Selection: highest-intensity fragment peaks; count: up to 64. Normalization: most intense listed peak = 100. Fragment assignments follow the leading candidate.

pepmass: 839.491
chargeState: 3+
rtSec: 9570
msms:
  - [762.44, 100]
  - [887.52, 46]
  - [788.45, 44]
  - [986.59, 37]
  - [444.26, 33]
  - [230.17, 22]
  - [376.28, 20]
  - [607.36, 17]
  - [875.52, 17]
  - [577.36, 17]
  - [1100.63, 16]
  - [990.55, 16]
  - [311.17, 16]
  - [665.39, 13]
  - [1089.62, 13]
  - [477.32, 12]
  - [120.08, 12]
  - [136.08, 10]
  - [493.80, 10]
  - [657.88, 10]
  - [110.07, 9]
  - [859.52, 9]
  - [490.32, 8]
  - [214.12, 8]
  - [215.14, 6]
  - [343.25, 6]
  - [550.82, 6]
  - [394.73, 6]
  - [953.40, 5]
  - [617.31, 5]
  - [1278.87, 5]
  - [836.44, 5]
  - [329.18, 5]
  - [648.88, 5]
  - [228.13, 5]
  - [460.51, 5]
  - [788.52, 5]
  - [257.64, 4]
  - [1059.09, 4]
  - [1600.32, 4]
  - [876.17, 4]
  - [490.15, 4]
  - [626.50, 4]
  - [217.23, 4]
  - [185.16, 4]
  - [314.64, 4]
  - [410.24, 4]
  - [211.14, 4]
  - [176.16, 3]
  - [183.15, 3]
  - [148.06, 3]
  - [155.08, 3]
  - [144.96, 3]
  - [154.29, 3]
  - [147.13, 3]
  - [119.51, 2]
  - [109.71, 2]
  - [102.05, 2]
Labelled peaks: 376.28 -> y1 +K[TMT6plex], 477.32 -> y2 +T, 665.39 -> y4 +GM, 762.44 -> y5 +P, 875.52 -> y6 +L, 990.55 -> y7 +D, 1089.62 -> y8 +V, 343.25 -> b1 +[TMT6plex]-I, 490.32 -> b2 +F, 577.36 -> b3 +S, 788.45 -> b5 +PN, 887.52 -> b6 +V, 986.59 -> b7 +V, 1100.63 -> b8 +N, 859.52 -> a6, 155.08 -> int(PG), 183.15 -> int(LP-CO), 211.14 -> int(LP), 214.12 -> int(NV), 215.14 -> int(LT), 228.13 -> int(NL), 311.17 -> int(PNV), 329.18 -> int(NLT), 410.24 -> int(PNVV), 120.08 -> Imm-F, 230.17 -> intact tag
Candidate sequences:
1. [TMT6plex]-IFSPNVVNLTLVDLPGMTK[TMT6plex] 0.99
Mods: a TMT 6/10/11-plex tag on the N-terminus and a TMT 6/10/11-plex tag on K19
Explained intensity: 71%
Cleavages seen: 14 of 18
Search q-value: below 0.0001
Observed mass: 2515.451 Da

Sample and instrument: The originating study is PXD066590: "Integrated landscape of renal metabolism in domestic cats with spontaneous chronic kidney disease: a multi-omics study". Species of origin: Felis catus. Sample details: material: kidney medulla. enzyme=trypsin. Measurements were performed with Orbitrap Fusion Lumos as the instrument.